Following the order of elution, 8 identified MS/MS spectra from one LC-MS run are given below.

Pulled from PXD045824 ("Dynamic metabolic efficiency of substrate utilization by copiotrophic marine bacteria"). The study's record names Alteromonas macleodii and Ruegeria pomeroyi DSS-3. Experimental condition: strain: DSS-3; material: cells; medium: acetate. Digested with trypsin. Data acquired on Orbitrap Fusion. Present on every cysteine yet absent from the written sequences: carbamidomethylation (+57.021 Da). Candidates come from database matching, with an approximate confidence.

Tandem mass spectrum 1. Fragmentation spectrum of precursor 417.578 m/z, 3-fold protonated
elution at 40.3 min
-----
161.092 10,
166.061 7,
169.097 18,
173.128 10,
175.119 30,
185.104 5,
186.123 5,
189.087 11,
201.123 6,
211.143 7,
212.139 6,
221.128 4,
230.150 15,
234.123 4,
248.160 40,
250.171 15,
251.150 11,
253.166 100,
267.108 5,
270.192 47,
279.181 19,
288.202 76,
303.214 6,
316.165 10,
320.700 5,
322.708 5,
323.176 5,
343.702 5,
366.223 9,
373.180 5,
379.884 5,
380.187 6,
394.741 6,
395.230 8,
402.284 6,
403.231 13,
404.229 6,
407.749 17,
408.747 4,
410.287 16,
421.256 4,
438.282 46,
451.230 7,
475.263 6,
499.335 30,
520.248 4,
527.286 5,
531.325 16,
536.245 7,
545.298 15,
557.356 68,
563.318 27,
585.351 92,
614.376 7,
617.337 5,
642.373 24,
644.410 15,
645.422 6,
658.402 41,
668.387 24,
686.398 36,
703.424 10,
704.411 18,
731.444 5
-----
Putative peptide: IHEALSTPVKR
Assignment confidence: strong, 90%
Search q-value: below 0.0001 | Organism: Ruegeria pomeroyi
Fragment annotation: 175.119 (y1+) | 250.171 (y4++) | 251.150 (b2+) | 303.214 (y2+) | 379.884 (y10+++) | 402.284 (y3+) | 451.230 (b4+) | 499.335 (y4+)
Further peaks fit a co-eluting peptide: LRPAFTK [z=2] - 248.160 (y2+) | 270.192 (b2+) | 395.230 (y3+) | 438.282 (b4+) | 563.318 (y5+) | 585.351 (b5+) | 686.398 (b6+)

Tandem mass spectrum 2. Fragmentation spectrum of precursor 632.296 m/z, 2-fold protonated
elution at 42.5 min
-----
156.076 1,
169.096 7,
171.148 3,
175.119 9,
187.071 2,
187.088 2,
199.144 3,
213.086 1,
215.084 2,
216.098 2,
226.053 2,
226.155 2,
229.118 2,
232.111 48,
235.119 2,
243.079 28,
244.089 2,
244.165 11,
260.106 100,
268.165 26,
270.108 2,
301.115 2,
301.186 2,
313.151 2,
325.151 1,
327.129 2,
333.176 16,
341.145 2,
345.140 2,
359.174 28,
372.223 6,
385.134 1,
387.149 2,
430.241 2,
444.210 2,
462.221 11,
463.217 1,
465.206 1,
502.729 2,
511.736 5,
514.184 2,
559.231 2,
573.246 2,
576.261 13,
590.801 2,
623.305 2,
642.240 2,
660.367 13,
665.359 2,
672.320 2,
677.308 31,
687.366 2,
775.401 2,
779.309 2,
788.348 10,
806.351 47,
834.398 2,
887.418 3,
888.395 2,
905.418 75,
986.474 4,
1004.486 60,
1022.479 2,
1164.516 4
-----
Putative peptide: VCVVETNEGEK
Assignment confidence: very strong, 99%
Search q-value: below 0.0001 | Organism: Ruegeria pomeroyi
Fragment annotation: 171.148 (int. VV-CO) | 187.071 (int. EG) | 199.144 (int. VV) | 216.098 (int. TN) | 229.118 (int. VE) | 232.111 (a2+) | 260.106 (b2+) | 301.115 (int. NEG) | 327.129 (int. ETN-H2O) | 333.176 (y3+) | 345.140 (int. ETN) | 359.174 (b3+) | 444.210 (y4-H2O+) | 462.221 (y4+) | 559.231 (y5-NH3+) | 576.261 (y5+) | 677.308 (y6+) | 806.351 (y7+) | 888.395 (y8-NH3+) | 905.418 (y8+) | 986.474 (y9-H2O+) | 1004.486 (y9+) | 1164.516 (y10+)

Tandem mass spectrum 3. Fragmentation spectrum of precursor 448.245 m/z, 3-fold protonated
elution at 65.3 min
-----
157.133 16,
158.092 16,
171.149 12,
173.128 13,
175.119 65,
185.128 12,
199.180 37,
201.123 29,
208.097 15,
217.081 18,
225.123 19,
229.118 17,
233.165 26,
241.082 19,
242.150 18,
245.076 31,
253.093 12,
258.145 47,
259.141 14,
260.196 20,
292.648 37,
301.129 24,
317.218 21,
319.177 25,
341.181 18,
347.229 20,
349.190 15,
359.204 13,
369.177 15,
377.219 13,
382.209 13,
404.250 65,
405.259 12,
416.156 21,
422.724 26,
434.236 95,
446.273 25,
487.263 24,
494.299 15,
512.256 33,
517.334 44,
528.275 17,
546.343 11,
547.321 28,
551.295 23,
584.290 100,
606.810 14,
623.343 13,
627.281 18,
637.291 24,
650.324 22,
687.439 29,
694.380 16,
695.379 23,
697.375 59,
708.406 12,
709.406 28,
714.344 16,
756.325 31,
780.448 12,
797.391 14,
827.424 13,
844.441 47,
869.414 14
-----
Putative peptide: LQSGLFLHQGSR
Assignment confidence: very strong, 99%
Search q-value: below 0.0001 | Organism: Ruegeria pomeroyi
Fragment annotation: 158.092 (y1-NH3+) | 175.119 (y1+) | 225.123 (b2-NH3+) | 242.150 (b2+) | 258.145 (int. SGL) | 292.648 (y5++) | 319.177 (y3+) | 349.190 (y6++) | 369.177 (b4-NH3+) | 422.724 (y7++) | 551.295 (y10++) | 584.290 (y5+) | 606.810 (y11-NH3++) | 697.375 (y6+) | 827.424 (y7-NH3+) | 844.441 (y7+)
Further peaks fit a co-eluting peptide: LLDEIEDHAER [z=3] - 512.256 (y4+) | 627.281 (y5+) | 756.325 (y6+) | 869.414 (y7+)

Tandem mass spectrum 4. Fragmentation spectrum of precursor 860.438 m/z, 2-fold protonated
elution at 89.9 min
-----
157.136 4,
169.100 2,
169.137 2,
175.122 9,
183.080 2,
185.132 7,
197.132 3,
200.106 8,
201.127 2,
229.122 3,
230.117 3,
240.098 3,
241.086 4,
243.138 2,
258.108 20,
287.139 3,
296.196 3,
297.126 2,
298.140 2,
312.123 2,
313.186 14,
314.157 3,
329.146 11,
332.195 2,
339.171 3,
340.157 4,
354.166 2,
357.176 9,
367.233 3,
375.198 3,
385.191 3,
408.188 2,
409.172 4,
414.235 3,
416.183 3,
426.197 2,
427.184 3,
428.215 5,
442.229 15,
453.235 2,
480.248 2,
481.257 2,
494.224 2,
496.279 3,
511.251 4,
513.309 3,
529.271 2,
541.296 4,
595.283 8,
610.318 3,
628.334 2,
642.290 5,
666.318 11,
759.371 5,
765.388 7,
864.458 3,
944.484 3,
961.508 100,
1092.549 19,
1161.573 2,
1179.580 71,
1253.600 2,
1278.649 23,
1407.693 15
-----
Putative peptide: LAQEVSMPVVAGYAER
Assignment confidence: very strong, 99%
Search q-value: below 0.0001 | Organism: Ruegeria pomeroyi
Fragment annotation: 240.098 (int. QE-H2O) | 258.108 (int. QE) | 296.196 (int. PVV) | 313.186 (b3+) | 329.146 (int. AQE) | 357.176 (int. QEV) | 367.233 (int. PVVA) | 375.198 (y3+) | 414.235 (a4+) | 428.215 (int. AQEV) | 442.229 (b4+) | 481.257 (y9++) | 541.296 (b5+) | 595.283 (y5+) | 610.318 (b6-H2O+) | 628.334 (b6+) | 666.318 (y6+) | 759.371 (b7+) | 765.388 (y7+) | 864.458 (y8+) | 944.484 (y9-NH3+) | 961.508 (y9+) | 1092.549 (y10+) | 1161.573 (y11-H2O+) | 1179.580 (y11+) | 1278.649 (y12+) | 1407.693 (y13+)

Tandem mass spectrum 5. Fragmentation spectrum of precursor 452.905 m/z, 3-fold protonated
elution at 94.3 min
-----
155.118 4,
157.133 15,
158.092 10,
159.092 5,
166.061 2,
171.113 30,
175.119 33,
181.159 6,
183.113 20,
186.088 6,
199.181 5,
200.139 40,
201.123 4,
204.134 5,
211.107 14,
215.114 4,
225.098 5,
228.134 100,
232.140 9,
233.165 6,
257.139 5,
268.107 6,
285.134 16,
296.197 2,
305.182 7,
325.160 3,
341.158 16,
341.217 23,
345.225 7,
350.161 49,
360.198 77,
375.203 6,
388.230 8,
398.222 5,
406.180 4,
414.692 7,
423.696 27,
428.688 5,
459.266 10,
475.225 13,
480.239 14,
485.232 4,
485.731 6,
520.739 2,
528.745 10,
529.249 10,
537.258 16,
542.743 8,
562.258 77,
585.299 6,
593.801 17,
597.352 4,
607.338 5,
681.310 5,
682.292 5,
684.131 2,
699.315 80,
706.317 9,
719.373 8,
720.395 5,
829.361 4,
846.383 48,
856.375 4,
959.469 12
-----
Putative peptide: GILNLFHSDGQR
Assignment confidence: very strong, 99%
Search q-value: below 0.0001 | Organism: Ruegeria pomeroyi
Fragment annotation: 158.092 (y1-NH3+) | 171.113 (b2+) | 175.119 (y1+) | 186.088 (int. GQ) | 200.139 (int. LN-CO) | 225.098 (int. HS) | 228.134 (int. LN) | 257.139 (int. FH-CO) | 285.134 (int. FH) | 341.158 (y6-H2O++) | 341.217 (int. ILN) | 350.161 (y6++) | 360.198 (y3+) | 375.203 (int. NLF) | 414.692 (y7-H2O++) | 423.696 (y7++) | 475.225 (y4+) | 480.239 (y8++) | 528.745 (y9-NH3++) | 529.249 (y9-NH3++ 13C) | 537.258 (y9++) | 562.258 (y5+) | 593.801 (y10++) | 681.310 (y6-H2O+) | 682.292 (y6-NH3+) | 699.315 (y6+) | 829.361 (y7-NH3+) | 846.383 (y7+) | 959.469 (y8+)

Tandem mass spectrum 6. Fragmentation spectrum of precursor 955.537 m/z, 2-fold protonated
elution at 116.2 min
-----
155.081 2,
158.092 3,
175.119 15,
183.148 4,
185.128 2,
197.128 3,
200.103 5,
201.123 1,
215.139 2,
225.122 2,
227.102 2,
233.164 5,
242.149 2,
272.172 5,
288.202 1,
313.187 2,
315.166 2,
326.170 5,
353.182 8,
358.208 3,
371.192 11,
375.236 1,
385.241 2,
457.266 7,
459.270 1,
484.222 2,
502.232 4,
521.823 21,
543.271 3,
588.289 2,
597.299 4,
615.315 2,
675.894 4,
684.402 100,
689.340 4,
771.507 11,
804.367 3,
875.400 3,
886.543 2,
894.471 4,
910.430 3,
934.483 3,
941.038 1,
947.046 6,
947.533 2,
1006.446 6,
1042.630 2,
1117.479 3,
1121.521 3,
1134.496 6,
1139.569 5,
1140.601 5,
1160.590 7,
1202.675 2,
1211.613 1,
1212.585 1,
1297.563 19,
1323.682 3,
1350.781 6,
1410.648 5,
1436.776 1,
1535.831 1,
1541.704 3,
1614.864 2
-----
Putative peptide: SGLGLDPIDRDALLVSLR
Assignment confidence: very strong, 99%
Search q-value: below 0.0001 | Organism: Ruegeria pomeroyi
Fragment annotation: 158.092 (y1-NH3+) | 175.119 (y1+) | 185.128 (int. AL) | 201.123 (int. SL) | 288.202 (y2+) | 315.166 (b4+) | 326.170 (int. LDP) | 358.208 (y3-NH3+) | 375.236 (y3+) | 521.823 (y9++) | 543.271 (b6+) | 597.299 (b12-NH3++) | 675.894 (y12-NH3++) | 684.402 (y12++) | 771.507 (y7+) | 886.543 (y8+) | 1042.630 (y9+) | 1139.569 (b11+) | 1323.682 (b13+) | 1350.781 (y12-NH3+) | 1436.776 (b14+) | 1535.831 (b15+)

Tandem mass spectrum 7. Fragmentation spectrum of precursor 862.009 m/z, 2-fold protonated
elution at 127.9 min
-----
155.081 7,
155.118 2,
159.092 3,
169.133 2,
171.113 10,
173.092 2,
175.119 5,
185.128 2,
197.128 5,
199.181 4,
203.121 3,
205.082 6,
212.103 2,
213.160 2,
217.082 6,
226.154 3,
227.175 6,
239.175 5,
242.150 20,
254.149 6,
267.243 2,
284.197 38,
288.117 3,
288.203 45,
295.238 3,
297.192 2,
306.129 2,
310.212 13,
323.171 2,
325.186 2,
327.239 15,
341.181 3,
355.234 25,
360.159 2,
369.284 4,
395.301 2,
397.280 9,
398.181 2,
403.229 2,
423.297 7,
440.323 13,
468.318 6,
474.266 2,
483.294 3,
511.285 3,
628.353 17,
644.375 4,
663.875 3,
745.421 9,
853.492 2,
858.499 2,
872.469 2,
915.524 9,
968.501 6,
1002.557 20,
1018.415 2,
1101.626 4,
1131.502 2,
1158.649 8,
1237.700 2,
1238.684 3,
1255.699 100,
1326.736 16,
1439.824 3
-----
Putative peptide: GLLLAPGVSGITGLADLR
Assignment confidence: very strong, 99%
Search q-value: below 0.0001 | Organism: Ruegeria pomeroyi
Fragment annotation: 155.081 (int. PG) | 171.113 (b2+) | 175.119 (y1+) | 185.128 (int. LA) | 199.181 (int. LL-CO) | 227.175 (int. LL) | 242.150 (int. GLA) | 254.149 (int. PGV) | 284.197 (b3+) | 288.203 (y2+) | 325.186 (int. APGV) | 341.181 (int. PGVS) | 369.284 (a4+) | 397.280 (b4+) | 403.229 (y3+) | 440.323 (a5+) | 468.318 (b5+) | 474.266 (y4+) | 511.285 (int. PGVSGI) | 628.353 (y13++) | 644.375 (y6+) | 663.875 (y14++) | 745.421 (y7+) | 853.492 (precursor-NH3++) | 858.499 (y8+) | 915.524 (y9+) | 1002.557 (y10+) | 1101.626 (y11+) | 1158.649 (y12+) | 1237.700 (y13-H2O+) | 1238.684 (y13-NH3+) | 1255.699 (y13+) | 1326.736 (y14+) | 1439.824 (y15+)

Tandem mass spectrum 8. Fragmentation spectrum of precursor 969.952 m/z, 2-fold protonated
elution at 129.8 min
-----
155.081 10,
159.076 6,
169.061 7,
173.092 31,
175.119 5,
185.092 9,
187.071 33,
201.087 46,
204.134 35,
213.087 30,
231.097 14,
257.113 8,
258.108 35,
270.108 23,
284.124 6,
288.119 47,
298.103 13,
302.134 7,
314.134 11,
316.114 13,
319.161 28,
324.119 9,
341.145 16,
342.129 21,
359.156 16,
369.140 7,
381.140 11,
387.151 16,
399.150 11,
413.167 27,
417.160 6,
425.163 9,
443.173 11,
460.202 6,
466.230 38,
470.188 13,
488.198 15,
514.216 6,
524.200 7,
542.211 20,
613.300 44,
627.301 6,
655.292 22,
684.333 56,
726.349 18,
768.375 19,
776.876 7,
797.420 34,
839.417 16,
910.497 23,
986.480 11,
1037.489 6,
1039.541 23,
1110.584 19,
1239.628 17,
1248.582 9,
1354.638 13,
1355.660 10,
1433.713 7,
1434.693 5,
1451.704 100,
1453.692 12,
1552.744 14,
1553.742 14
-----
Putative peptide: AEGETPDEAELLAFFDGK
Assignment confidence: very strong, 99%
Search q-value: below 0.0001 | Organism: Ruegeria pomeroyi
Fragment annotation: 159.076 (int. EG-CO) | 169.061 (int. EG-H2O) | 173.092 (a2+) | 185.092 (int. PD-CO) | 187.071 (int. EG) | 201.087 (b2+) | 204.134 (y2+) | 213.087 (int. PD) | 231.097 (int. ET) | 258.108 (b3+) | 270.108 (int. GET-H2O) | 288.119 (int. GET) | 298.103 (int. EGE-H2O) | 302.134 (y3-NH3+) | 314.134 (int. TPD) | 316.114 (int. EGE) | 319.161 (y3+) | 324.119 (int. PDE-H2O) | 342.129 (int. PDE) | 359.156 (a4+) | 369.140 (b4-H2O+) | 387.151 (b4+) | 413.167 (int. PDEA) | 417.160 (int. EGET) | 460.202 (a5+) | 466.230 (y4+) | 470.188 (b5-H2O+) | 488.198 (b5+) | 542.211 (int. PDEAE) | 613.300 (y5+) | 655.292 (int. PDEAEL) | 684.333 (y6+) | 726.349 (y13++) | 768.375 (y14-NH3++) | 776.876 (y14++) | 797.420 (y7+) | 910.497 (y8+) | 1039.541 (y9+) | 1110.584 (y10+) | 1239.628 (y11+) | 1354.638 (y12+) | 1434.693 (y13-NH3+) | 1451.704 (y13+) | 1552.744 (y14+) | 1553.742 (y14+ 13C)